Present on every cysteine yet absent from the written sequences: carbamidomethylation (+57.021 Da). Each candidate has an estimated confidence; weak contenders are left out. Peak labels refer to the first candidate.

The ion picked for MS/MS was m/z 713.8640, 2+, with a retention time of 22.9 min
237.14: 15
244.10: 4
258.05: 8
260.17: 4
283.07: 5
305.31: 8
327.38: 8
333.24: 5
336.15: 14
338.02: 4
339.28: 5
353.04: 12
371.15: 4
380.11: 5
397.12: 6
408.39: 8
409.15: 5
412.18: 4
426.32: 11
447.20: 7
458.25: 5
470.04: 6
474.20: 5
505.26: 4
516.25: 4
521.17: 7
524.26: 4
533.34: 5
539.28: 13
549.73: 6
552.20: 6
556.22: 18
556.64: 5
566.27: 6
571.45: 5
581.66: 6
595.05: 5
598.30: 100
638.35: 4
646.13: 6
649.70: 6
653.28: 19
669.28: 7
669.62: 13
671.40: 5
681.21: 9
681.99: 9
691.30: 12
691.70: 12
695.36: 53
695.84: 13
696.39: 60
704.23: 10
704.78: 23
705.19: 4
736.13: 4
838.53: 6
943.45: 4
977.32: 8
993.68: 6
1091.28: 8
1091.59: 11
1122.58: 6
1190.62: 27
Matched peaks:
| m/z | ion |
|---|---|
| 305.31 | y3 |
| 521.17 | y5 |
| 1091.59 | y10 |
| 1190.62 | y11 |
| 237.14 | b2 |
| 336.15 | b3 |
| 691.30 | b6 |
| 993.68 | b9 |
| 1122.58 | b10 |
| 704.78 | parent-H2O²⁺ |
Putative IDs:
1. VHVNQISQSETGK | confident, 99%
Precursor mass error: -5.4 ppm | Intensity explained: 18% | Backbone bonds with an ion: 6 of 12 | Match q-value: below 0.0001 | Precursor neutral mass: 1425.713 Da

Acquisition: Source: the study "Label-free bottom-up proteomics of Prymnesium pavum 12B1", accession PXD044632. The specimen is from Prymnesium parvum. Bottom-up label-free proteomics of the haptophyte alga Prymnesium parvum strain 12B1, aimed at finding tryptic peptides that confirm expression of the putative giant PKZILLA polyketide synthase proteins. One cell pellet was digested and injected three times as technical replicates. The sample: strain: 12B1; material: lyophilized cell pellet; extract: tryptic peptides (urea/SDS lysate). Digested with trypsin. The instrument in this experiment was Orbitrap Fusion; ions were fragmented by CID. Low-resolution MS/MS; allow 0.5 m/z on fragment masses.